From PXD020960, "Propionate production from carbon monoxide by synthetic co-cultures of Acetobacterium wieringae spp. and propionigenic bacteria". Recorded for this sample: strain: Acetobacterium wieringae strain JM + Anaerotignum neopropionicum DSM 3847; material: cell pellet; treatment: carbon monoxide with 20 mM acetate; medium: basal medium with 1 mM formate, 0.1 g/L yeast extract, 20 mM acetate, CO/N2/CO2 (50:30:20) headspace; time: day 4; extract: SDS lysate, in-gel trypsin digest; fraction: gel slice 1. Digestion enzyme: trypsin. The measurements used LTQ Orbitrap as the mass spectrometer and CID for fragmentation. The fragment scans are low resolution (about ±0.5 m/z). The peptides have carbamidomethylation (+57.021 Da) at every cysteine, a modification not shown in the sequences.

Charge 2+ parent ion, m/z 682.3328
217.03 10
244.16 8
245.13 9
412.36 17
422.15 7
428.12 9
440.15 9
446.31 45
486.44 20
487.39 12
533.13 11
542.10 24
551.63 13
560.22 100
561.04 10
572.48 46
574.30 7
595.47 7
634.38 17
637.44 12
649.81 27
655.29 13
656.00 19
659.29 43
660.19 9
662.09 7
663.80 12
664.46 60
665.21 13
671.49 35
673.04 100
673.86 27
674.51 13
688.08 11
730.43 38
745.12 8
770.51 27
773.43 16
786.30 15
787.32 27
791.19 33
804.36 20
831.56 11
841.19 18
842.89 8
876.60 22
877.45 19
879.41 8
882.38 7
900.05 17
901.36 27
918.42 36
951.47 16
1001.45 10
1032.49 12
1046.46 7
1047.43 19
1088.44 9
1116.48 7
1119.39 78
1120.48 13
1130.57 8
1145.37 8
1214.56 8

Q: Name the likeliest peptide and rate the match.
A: MISNSTAVNPDSK
Estimated probability: 99%
Competing matches: nothing close

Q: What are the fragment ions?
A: 560.22 [y5], 673.04 [p-18^2+], 1119.39 [y11], 446.31 [y4 or b4], 659.29 [y6], 730.43 [y7], 918.42 [y9], 787.32 [b8-17], 901.36 [b9-17 or y9-17], 804.36 [b8], 634.38 [b6], 786.30 [b8-18], 1120.48 [y11 isotope], 1032.49 [y10], 533.13 [b5], 561.04 [y5 isotope], 217.03 [a2 or y2-17], 245.13 [b2], 660.19 [y6 isotope], 428.12 [b4-18], 1130.57 [b11], 1214.56 [y12-18]

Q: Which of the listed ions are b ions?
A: b2, b5, b6, b8 and b11.